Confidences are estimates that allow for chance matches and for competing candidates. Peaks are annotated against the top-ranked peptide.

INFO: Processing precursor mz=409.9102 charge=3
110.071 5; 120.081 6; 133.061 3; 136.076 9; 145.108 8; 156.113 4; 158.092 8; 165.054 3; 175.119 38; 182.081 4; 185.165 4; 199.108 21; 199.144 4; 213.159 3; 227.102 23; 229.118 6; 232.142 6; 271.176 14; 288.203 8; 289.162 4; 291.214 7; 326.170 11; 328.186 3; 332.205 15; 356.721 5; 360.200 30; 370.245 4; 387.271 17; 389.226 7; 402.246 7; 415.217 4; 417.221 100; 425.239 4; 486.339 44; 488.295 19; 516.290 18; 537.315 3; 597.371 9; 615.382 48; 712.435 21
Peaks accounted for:
175.119	y1
288.203	y2
387.271	y3
486.339	y4
615.382	y5
712.435	y6
356.721	y6^2
232.142	b1
289.162	b2
360.200	b3
417.221	b4
516.290	b5
158.092	y1-17
271.176	y2-17
370.245	y3-17
597.371	y5-18
332.205	a3
389.226	a4
488.295	a5
185.165	internal VL-28
199.108	internal PE-28
199.144	internal VV
213.159	internal VL
227.102	internal PE
229.118	internal EV
326.170	internal VPE
328.186	internal EVV
425.239	internal VPEV
145.108	cleaved tag
Top candidate: [iTRAQ4plex]-SGAGVPEVVLR (prob. 0.99)
Calculated monoisotopic mass: 1226.7105 Da; Error: -1.4 ppm; Share of listed intensity explained: 90%; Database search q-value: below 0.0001; Protein match: Nicastrin (Ncstn, P57716); Position in protein: 403-413; Species: Mus musculus; Measured neutral mass: 1226.709 Da; Order taken from the database: none

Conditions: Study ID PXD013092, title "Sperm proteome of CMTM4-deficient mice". The sample is from Mus musculus. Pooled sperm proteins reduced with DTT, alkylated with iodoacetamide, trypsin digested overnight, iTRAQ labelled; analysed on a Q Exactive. Conditions of this sample: material: sperm; itraq mix: Cmtm4 knockout and wild type. Enzyme used for proteolysis: trypsin. MS used: Q Exactive.